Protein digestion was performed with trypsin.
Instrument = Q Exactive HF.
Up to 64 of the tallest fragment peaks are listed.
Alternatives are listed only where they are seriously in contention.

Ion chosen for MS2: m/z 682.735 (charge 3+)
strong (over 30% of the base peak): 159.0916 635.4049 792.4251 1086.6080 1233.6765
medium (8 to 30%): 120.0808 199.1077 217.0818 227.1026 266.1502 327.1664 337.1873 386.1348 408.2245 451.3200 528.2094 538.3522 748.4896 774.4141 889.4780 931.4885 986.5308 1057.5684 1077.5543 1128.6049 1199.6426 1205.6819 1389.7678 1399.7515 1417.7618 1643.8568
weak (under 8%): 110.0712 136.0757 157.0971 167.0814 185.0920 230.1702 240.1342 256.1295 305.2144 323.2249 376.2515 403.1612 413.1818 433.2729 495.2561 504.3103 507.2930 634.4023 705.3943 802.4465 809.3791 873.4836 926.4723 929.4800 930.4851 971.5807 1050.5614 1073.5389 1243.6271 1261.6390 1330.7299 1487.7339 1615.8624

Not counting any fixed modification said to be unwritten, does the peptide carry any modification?
Modified: yes (a TMTpro tag on K19).

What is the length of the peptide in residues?
Its length is 19 residues.

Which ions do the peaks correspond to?
451.32 is y1, 538.35 is y2, 635.40 is y3, 748.49 is y4, 185.09 is b2, 256.13 is b3, 327.17 is b4, 495.26 is b6, 792.43 is b9, 889.48 is b10, 986.53 is b11, 1057.57 is b12, 1128.60 is b13, 1199.64 is b14, 167.08 is b2-H2O, 774.41 is b9-H2O, 157.10 is a2, 240.13 is PAA internal, 266.15 is PAP internal, 337.19 is PAAP internal, 408.22 is PAAPA internal, 507.29 is PPAAAV internal, 305.21 is tag ion

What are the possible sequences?
1. SPAAPAPSLPPAAAVLPSK[TMTpro] (99%)

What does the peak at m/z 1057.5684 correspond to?
At m/z 1057.5684: b12, corresponding to the first 12 residues (SPAAPAPSLPPA), charge 1+.

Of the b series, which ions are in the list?
b2, b3, b4, b6, b9, b10, b11, b12, b13 and b14.

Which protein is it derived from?
Reticulon-4 (Rtn4, Q9JK11), residues 111 to 129.

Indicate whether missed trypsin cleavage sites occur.
None present.